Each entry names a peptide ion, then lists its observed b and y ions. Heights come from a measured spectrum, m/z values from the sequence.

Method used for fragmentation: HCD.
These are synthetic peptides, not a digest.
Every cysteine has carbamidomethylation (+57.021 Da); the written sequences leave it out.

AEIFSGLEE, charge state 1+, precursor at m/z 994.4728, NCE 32
'201.09','1000' <b2>
'277.10','220' <y2>
'314.17','850' <b3>
'461.24','140' <b4>
'605.29','310' <b6>
'681.31','90' <y6>
'718.38','80' <b7>

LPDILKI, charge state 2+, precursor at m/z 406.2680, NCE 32
'132.10','160' <y1>
'211.14','60' <b2>
'260.20','390' <y2>
'326.17','910' <b3>
'340.72','50' <b6^2>
'349.73','1000' <y6^2>
'373.28','190' <y3>
'439.26','360' <b4>
'486.36','120' <y4>
'552.34','30' <b5>
'601.39','350' <y5>
'680.43','30' <b6>
'698.44','430' <y6>

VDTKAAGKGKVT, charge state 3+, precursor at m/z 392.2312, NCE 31
'120.07','680' <y1>
'215.10','290' <b2>
'219.13','180' <y2>
'366.22','80' <y8^2>
'404.25','220' <y4>
'430.27','510' <y9^2>
'478.78','530' <b10^2>
'480.80','600' <y10^2>
'515.28','100' <b5>
'528.31','70' <b11^2>
'538.31','1000' <y11^2>
'589.37','240' <y6>
'660.40','330' <y7>
'731.44','640' <y8>
'859.54','80' <y9>

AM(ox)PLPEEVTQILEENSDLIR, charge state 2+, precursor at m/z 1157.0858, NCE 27
'175.12','60' <y1>
'219.08','310' <b2>
'288.20','20' <y2>
'316.13','80' <b3>
'401.29','50' <y3>
'429.22','460' <b4>
'516.31','20' <y4>
'603.35','30' <y5>
'665.35','50' <y11^2>
'717.39','80' <y6>
'784.35','40' <b7>
'846.43','90' <y7>
'883.42','100' <b8>
'894.45','30' <y15^2>
'942.98','560' <y16^2>
'975.47','170' <y8>
'984.47','40' <b9>
'999.52','20' <y17^2>
'1048.05','1000' <y18^2>
'1088.56','270' <y9>
'1112.53','50' <b10>
'1121.57','40' <y19^2>
'1201.64','160' <y10>
'1225.61','60' <b11>
'1329.70','110' <y11>
'1338.70','40' <b12>
'1430.75','230' <y12>
'1467.74','20' <b13>
'1529.82','90' <y13>
'1596.78','20' <b14>
'1658.86','60' <y14>
'1787.90','20' <y15>
'1884.95','730' <y16>

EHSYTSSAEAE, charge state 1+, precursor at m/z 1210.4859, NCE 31
'267.11','1000' <b2>
'354.14','620' <b3>
'517.20','340' <b4>
'618.25','340' <b5>
'705.28','170' <b6>
'792.32','150' <b7>
'863.35','400' <b8>
'992.40','460' <b9>
'1063.43','370' <b10>

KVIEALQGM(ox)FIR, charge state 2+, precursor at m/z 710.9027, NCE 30
'175.12','387' <y1>
'228.17','549' <b2>
'288.20','97' <y2>
'341.25','516' <b3>
'435.27','161' <y3>
'470.30','226' <b4>
'541.33','323' <b5>
'582.31','65' <y4>
'597.32','97' <y10^2>
'639.33','710' <y5>
'654.42','290' <b6>
'767.39','710' <y6>
'782.48','194' <b7>
'880.47','581' <y7>
'951.51','774' <y8>
'1080.55','742' <y9>
'1193.63','1000' <y10>
'1246.69','32' <b11>
'1292.70','226' <y11>

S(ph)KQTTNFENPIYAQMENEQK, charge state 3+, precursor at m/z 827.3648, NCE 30
'147.11','70' <y1>
'275.17','70' <y2>
'296.10','30' <b2>
'404.21','50' <y3>
'453.70','40' <y7^2>
'518.26','140' <y4>
'565.73','80' <b9^2>
'570.75','60' <y9^2>
'614.26','80' <b10^2>
'626.25','20' <b5>
'647.30','210' <y5>
'670.80','30' <b11^2>
'675.82','230' <y11^2>
'740.30','70' <b6>
'778.34','310' <y6>
'887.37','30' <b7>
'906.40','310' <y7>
'977.44','590' <y8>
'978.44','180' <y16^2>
'1016.41','100' <b8>
'1130.45','420' <b9>
'1140.50','1000' <y9>
'1253.58','80' <y10>
'1340.59','40' <b11>
'1350.64','160' <y11>

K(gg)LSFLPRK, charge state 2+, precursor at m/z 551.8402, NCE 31
'147.11','90' <y1>
'356.23','200' <b2>
'400.27','200' <y3>
'443.26','110' <b3>
'513.35','100' <y4>
'590.33','40' <b4>
'660.42','130' <y5>
'703.41','60' <b5>
'747.45','1000' <y6>
'860.54','250' <y7>

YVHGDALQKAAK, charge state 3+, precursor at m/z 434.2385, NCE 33
'147.11','520' <y1>
'209.14','90' <y4^2>
'218.15','520' <y2>
'263.14','120' <b2>
'273.17','30' <y5^2>
'286.63','40' <b5^2>
'289.19','700' <y3>
'322.15','50' <b6^2>
'329.72','80' <y6^2>
'365.23','210' <y7^2>
'400.20','300' <b3>
'417.28','500' <y4>
'422.75','30' <y8^2>
'451.26','260' <y9^2>
'457.22','40' <b4>
'519.79','1000' <y10^2>
'542.28','20' <b10^2>
'545.34','310' <y5>
'569.32','60' <y11^2>
'572.25','190' <b5>
'643.28','460' <b6>
'658.42','80' <y6>
'729.46','50' <y7>
'756.37','130' <b7>
'844.49','50' <y8>
'884.43','50' <b8>
'901.51','190' <y9>

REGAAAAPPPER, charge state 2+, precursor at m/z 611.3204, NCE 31
'175.12','800' <y1>
'286.15','90' <b2>
'314.16','90' <b7^2>
'362.69','110' <b8^2>
'498.27','30' <y4>
'556.28','110' <b6>
'595.32','320' <y5>
'627.32','1000' <b7>
'666.36','90' <y6>
'724.37','140' <b8>
'737.39','70' <y7>
'808.43','40' <y8>
'936.49','210' <y10>
'1047.52','690' <b11>
'1065.53','310' <y11>

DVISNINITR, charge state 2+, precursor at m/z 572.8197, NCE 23
'175.12','30' <y1>
'215.10','500' <b2>
'276.17','110' <y2>
'328.19','270' <b3>
'365.71','20' <y6^2>
'389.25','50' <y3>
'409.23','30' <y7^2>
'415.22','90' <b4>
'465.77','640' <y8^2>
'503.29','280' <y4>
'515.31','10' <y9^2>
'529.26','30' <b5>
'616.38','250' <y5>
'642.35','70' <b6>
'730.42','290' <y6>
'756.39','10' <b7>
'817.45','1000' <y7>
'869.47','30' <b8>
'930.54','440' <y8>